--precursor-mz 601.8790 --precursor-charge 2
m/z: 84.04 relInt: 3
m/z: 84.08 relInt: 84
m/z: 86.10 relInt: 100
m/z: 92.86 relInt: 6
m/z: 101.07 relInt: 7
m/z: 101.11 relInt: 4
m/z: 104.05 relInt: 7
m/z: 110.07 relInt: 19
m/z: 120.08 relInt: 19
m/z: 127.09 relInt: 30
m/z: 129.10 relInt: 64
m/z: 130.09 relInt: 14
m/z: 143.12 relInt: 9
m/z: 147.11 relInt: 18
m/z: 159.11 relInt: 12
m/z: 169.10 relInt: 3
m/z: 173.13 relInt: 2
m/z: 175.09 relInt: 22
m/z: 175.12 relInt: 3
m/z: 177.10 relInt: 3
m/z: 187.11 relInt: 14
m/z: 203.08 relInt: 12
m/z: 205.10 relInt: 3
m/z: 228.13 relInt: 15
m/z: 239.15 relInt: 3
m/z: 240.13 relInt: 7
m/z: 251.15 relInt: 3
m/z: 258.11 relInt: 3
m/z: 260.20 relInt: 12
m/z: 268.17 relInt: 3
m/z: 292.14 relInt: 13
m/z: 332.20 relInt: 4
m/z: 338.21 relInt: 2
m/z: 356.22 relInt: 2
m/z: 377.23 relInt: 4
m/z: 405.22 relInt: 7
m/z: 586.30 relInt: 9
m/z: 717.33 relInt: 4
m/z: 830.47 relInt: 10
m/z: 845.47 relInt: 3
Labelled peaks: 147.11 y1 +K | 260.20 y2 +L | 830.47 b7 | 129.10 y1-H2O | 130.09 y1-NH3 | 239.15 b2-H2O | 240.13 b2-NH3 | 101.11 a1 | 332.20 int(LFA) | 356.22 int(ELL) | 84.04 imm E-H2O | 84.08 imm K-NH3 | 86.10 imm L/I | 101.07 imm Q | 120.08 imm F
Suggested sequence: KQELLFAILK
Posterior probability: 90%
Other contenders: none found
Modified residues: none
Precursor mass error: +0.0 ppm
Explained intensity: 63%
Bond coverage: 3 of 9
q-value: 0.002

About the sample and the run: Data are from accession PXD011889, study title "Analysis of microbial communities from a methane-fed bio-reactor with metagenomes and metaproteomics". Urea lysis with sonication, reduction/alkylation, two-step trypsin digestion, high-pH reverse-phase fractionation pooled into four fractions; nanoLC (EASY-nLC 1000) C18 gradient, NSI, Q Exactive Plus data-dependent MS/MS (top 20). Cleavage enzyme: trypsin. Acquisition: HCD on Q Exactive Plus.